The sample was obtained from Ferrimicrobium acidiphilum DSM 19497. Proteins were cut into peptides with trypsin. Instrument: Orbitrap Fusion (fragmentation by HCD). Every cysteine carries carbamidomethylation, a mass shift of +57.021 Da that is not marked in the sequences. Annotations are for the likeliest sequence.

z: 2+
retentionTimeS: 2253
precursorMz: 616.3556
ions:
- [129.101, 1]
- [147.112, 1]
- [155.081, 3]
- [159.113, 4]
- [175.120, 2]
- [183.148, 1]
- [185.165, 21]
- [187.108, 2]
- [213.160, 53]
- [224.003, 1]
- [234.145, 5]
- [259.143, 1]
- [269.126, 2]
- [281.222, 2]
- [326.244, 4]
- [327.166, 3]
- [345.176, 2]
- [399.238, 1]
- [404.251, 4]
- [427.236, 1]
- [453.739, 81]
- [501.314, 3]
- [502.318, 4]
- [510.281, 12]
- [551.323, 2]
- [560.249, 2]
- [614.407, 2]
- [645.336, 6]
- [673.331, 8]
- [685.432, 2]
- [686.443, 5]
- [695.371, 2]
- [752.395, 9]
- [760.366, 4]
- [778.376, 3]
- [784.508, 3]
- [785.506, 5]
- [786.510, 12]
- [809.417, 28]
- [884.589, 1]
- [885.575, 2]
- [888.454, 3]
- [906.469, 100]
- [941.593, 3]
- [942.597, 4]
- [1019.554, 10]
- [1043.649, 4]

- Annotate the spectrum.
  147.112: y1, 234.145: y2, 404.251: y4, 551.323: y5, 695.371: y7, 752.395: y8, 809.417: y9, 906.469: y10, 453.739: y10(2+), 1019.554: y11, 510.281: y11(2+), 213.160: b2, 326.244: b3, 129.101: y1-H2O, 888.454: y10-H2O, 185.165: a2, 155.081: internal PG, 269.126: internal PGGG

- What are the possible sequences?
  VLLPGGGSFGISK
Confidence: very strong

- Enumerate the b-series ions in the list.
  b2 and b3.